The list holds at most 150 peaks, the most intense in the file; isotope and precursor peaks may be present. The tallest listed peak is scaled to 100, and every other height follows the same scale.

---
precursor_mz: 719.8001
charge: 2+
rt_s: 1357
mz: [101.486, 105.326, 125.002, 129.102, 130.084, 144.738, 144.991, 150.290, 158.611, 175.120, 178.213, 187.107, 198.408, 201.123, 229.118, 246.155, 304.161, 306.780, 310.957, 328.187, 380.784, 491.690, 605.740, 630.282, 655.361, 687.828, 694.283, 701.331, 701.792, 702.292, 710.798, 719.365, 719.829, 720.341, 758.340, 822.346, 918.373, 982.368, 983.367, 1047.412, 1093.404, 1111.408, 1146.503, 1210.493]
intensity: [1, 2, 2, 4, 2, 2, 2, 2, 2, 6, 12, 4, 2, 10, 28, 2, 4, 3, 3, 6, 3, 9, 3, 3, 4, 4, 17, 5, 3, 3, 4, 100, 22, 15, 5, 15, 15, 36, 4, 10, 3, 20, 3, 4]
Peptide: LDVEC[Carbamidomethyl]QDQM[Oxidation]ER, almost certain, 99%
PTMs: carbamidomethylation on C5 and oxidation on M9; Chemical formula: C55H91N17O24S2; Monoisotopic mass: 1437.5864 Da; Mass error: -0.5 ppm; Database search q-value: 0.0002; Neutral mass: 1437.586 Da; Stretches of unproven order: L1-D2, D7-M9
Identified fragments: 982.368 is y(7); 229.118 is b(2); 1111.408 is y(8); 694.283 is y(5); 918.373 is y(7)-CH4SO; 822.346 is y(6); 201.123 is a(2); 1047.412 is y(8)-CH4SO; 491.690 is y(7) 2+; 175.120 is y(1); 328.187 is b(3); 758.340 is y(6)-CH4SO; 710.798 is p-H2O 2+; 1210.493 is y(9); 304.161 is y(2); 983.367 is y(7) 13C; 1093.404 is y(8)-H2O; 630.282 is y(5)-CH4SO; 605.740 is y(9) 2+

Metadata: Recorded for this sample: run type: standard; material: synthetic tryptic peptide pool. Spectra were acquired by HCD fragmentation; the instrument was Orbitrap Fusion ETD. Origin: chemical peptide synthesis.